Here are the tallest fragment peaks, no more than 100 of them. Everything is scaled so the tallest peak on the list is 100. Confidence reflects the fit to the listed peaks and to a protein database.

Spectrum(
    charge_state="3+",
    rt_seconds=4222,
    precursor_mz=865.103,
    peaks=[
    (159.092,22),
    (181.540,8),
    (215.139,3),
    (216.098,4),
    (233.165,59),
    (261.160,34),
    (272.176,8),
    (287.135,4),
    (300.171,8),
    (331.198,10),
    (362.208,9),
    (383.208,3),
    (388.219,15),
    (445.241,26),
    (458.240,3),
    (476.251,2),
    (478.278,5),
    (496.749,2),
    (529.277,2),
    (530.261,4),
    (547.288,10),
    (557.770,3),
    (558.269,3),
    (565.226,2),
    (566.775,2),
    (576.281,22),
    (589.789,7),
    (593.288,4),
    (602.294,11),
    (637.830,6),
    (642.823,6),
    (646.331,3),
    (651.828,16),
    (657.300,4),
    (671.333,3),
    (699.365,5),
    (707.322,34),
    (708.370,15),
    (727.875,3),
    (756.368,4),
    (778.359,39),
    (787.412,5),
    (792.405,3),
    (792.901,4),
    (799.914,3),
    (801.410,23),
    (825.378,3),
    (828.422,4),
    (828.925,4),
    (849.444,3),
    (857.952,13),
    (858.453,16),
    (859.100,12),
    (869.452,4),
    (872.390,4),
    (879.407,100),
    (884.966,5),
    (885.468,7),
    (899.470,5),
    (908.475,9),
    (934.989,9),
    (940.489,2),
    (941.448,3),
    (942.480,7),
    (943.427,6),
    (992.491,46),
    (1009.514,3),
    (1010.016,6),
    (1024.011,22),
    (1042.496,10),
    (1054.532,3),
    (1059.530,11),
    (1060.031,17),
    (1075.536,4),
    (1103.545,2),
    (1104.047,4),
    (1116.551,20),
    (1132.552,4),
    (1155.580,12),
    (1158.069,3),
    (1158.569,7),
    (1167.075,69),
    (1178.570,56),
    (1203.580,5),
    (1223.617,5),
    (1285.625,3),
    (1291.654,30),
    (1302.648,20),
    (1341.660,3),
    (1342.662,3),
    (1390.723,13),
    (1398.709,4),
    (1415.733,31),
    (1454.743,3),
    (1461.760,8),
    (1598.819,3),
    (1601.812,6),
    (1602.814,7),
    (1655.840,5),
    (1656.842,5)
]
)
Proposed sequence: FLTNAYDIGHAVIWITAMMGGPSK
Assignment confidence: almost certain, 99%
Molecular formula: C119H181N29O32S2
Calculated monoisotopic mass: 2592.2869 Da
Matched intensity: 91%
Bond coverage: 21 of 23
Protein's organism: Homo sapiens
Order not shown by the fragments: P22-K24
Peak annotations:
| m/z | ion |
|---|---|
| 879.407 | y9 |
| 1167.075 | y22^2+ |
| 233.165 | a2 |
| 1178.570 | y11 |
| 992.491 | y10 |
| 778.359 | y8 |
| 261.160 | b2 |
| 707.322 | y7 |
| 1415.733 | b13 |
| 1291.654 | y12 |
| 445.241 | y5 |
| 801.410 | b14^2+ |
| 159.092 | immonium W |
| 576.281 | y6 |
| 1024.011 | y19^2+ |
| 1302.648 | b12 |
| 1116.551 | y21^2+ |
| 1060.031 | y20^2+ 13C |
| 858.453 | b15^2+ 13C |
| 651.828 | b12^2+ |
| 388.219 | y4 |
| 708.370 | b13^2+ |
| 857.952 | b15^2+ |
| 1390.723 | y13 |
| 859.100 | precursor-18^3+ |
| 1059.530 | y20^2+ |
| 602.294 | b11^2+ |
| 331.198 | y3 |
| 547.288 | b5 |
| 362.208 | b3 |
| 908.475 | b16^2+ |
| 934.989 | b17-18^2+ |
| 1461.760 | y14 |
| 300.171 | int(IW) |
| 272.176 | int(IW-28) |
| 942.480 | y18^2+ |
| 1158.569 | y22-17^2+ |
| 1602.814 | b14 13C |
| 885.468 | y17^2+ 13C |
| 589.789 | y11^2+ |
| 642.823 | b12-18^2+ |
| 1010.016 | b18^2+ 13C |
| 1601.812 | b14 |
| 884.966 | y17^2+ |
| 1656.842 | y16 13C |
| 1223.617 | y23^2+ |
| 1203.580 | b11 |
| 699.365 | b13-18^2+ |
| 899.470 | b16-18^2+ |
| 1655.840 | y16 |
| 828.925 | y16^2+ 13C |
| 792.901 | b14-17^2+ |
| 593.288 | b11-18^2+ |
| 1104.047 | b20^2+ 13C |
| 1132.552 | b10 |
| 287.135 | int(TNA) |
| 1398.709 | b13-17 |
| 530.261 | b5-17 |
| 828.422 | y16^2+ |
| 216.098 | int(TN) |
| 849.444 | b15-17^2+ |
| 1009.514 | b18^2+ |
| 792.405 | b14-18^2+ |
| 646.331 | y12^2+ |
| 558.269 | y6-18 |
| 215.139 | int(LT) |
| 799.914 | y15^2+ |
| 557.770 | b10-18^2+ |
| 1285.625 | b12-17 |
| 825.378 | b7 |
| 1158.069 | y22-18^2+ |
| 458.240 | b4-18 |
| 1598.819 | y15 |
| 476.251 | b4 |
| 1103.545 | b20^2+ |
| 529.277 | b5-18 |
| 496.749 | y10^2+ |
| 566.775 | b10^2+ |

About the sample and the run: Sample source (organism): Homo sapiens. The sample: treatment: in situ SDA crosslinking with UV; fraction: SEC fraction 5. Digestion of the proteins employed trypsin. Tandem mass spectra were obtained on Orbitrap Eclipse.